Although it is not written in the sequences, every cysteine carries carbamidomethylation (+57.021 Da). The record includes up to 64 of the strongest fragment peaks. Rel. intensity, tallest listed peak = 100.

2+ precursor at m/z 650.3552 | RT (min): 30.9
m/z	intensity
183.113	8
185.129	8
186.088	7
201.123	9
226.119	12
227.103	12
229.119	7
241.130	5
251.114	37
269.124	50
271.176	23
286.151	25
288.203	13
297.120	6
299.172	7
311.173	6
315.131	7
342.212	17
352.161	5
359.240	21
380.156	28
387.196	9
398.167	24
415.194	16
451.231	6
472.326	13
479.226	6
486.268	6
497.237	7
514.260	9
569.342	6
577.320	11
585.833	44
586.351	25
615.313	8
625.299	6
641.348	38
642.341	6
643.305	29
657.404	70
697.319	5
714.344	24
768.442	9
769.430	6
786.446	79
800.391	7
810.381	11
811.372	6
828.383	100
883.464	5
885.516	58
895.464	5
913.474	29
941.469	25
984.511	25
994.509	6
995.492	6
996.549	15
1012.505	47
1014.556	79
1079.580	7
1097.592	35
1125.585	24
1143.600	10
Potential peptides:
1. EREVEANIALR (near certain)
Modified residues: none; Theoretical neutral mass: 1298.6943 Da; Intensity explained: 84%; Source protein: Uncharacterized protein (LMXM_29_3680, E9B1E2); Measured neutral mass: 1298.696 Da
Explained peaks: 185.129 is internal IA, 186.088 is internal AN, 201.123 is internal EV-CO, 229.119 is internal EV, 269.124 is b2-NH3, 271.176 is y2-NH3, 286.151 is b2, 288.203 is y2, 297.120 is internal EAN-H2O, 299.172 is internal ANI, 315.131 is internal EAN, 342.212 is y3-NH3, 359.240 is y3, 387.196 is a3, 398.167 is b3-NH3, 415.194 is b3, 472.326 is y4, 486.268 is a4, 497.237 is b4-NH3, 514.260 is b4, 569.342 is y5-NH3, 577.320 is y10-NH3 2+, 585.833 is y10 2+, 615.313 is a5, 625.299 is b5-H2O, 641.348 is p-H2O 2+, 643.305 is b5, 657.404 is y6, 697.319 is b6-NH3, 714.344 is b6, 768.442 is y7-H2O, 786.446 is y7, 800.391 is a7, 810.381 is b7-H2O, 828.383 is b7, 885.516 is y8, 913.474 is a8, 941.469 is b8, 984.511 is a9, 996.549 is y9-H2O, 1012.505 is b9, 1014.556 is y9, 1097.592 is a10, 1125.585 is b10

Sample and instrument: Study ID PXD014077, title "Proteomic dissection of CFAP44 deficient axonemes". The sample was taken from Leishmania mexicana MHOM/GT/2001/U1103. Protease: trypsin. MS2 spectra: HCD, acquired on Q Exactive.